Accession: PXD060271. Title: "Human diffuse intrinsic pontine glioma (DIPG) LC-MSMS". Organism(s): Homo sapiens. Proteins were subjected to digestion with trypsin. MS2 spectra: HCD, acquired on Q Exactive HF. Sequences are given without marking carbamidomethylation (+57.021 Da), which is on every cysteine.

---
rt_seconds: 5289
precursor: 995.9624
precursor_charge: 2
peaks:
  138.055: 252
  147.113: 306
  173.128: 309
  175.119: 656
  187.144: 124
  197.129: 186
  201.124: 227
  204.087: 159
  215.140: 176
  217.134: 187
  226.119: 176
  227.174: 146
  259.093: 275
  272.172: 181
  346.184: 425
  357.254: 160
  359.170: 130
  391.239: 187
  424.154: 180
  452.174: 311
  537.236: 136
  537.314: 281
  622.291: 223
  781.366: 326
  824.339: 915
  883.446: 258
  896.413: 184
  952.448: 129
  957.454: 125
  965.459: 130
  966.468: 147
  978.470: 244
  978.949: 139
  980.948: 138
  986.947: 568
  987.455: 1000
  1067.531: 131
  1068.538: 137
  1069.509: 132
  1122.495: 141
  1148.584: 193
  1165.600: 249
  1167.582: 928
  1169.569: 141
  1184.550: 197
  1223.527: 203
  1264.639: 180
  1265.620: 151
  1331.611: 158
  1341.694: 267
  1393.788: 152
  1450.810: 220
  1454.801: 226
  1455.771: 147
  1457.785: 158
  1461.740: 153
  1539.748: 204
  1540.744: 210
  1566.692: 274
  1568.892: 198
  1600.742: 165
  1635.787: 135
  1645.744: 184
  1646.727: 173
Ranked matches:
1. SLGGDVASDGDFLIFEGNR and a sodium ion in place of a proton (+21.982 Da), position not fixed by the fragments (35%)
Fragment assignments:
ion	m/z
a2	173.128
y1	175.119
b2	201.124
y3	346.184
b5	452.174
b9	824.339
y18++	952.448
prec-H2O++	986.947
prec-NH3++	987.455
y10	1167.582
y14	1539.748
y14 13C	1540.744
b16	1645.744